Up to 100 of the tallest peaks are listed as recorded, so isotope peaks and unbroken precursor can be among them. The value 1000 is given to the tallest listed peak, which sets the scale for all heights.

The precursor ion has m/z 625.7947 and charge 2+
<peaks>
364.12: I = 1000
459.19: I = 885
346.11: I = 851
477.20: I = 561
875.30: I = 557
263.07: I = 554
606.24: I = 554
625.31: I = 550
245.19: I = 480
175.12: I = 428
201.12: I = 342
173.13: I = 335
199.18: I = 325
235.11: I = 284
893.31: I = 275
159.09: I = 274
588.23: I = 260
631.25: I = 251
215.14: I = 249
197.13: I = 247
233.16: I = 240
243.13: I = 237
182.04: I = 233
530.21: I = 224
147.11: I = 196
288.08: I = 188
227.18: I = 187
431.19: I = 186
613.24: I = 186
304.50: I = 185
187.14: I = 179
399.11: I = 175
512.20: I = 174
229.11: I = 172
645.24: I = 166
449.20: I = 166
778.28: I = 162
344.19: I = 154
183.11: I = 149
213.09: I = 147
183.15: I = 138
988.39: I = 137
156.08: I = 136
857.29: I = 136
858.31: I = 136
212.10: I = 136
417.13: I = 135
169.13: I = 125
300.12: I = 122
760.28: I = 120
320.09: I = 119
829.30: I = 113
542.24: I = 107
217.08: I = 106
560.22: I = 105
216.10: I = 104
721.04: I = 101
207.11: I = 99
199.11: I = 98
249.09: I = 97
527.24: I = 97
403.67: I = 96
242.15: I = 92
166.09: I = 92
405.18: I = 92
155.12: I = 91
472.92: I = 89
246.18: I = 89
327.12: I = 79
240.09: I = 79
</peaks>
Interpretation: DM[Oxidation]TLEGDDLIL [0.99]
Theoretical neutral mass: 1249.5748 Da
Intensity explained: 52%
Neutral mass: 1249.575 Da
Termini: one end was not made by the enzyme
Order not fixed by the main ion series: D1-M2, G6-D7
Peak assignments:
245.19	y2
263.07	b2
364.12	b3
477.20	b4
606.24	b5
778.28	b7
893.31	b8
227.18	y2-H2O
300.12	b3-CH4SO
346.11	b3-H2O
459.19	b4-H2O
542.24	b5-CH4SO
588.23	b5-H2O
645.24	b6-H2O
760.28	b7-H2O
875.30	b8-H2O
988.39	b9-H2O
449.20	a4
187.14	internal TL-CO
197.13	internal TL-H2O
215.14	internal TL
243.13	internal LE
249.09	internal M[Oxidation]T
288.08	internal GDD
417.13	internal EGDD

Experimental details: The sample was obtained from Homo sapiens. Conditions of this sample: material: cells; extract: streptavidin pull-down of biotinylated proteins. The digest was prepared with trypsin. Instrument: Q Exactive HF. Fragment peaks have been charge-reduced to 1+ wherever their charge could be determined.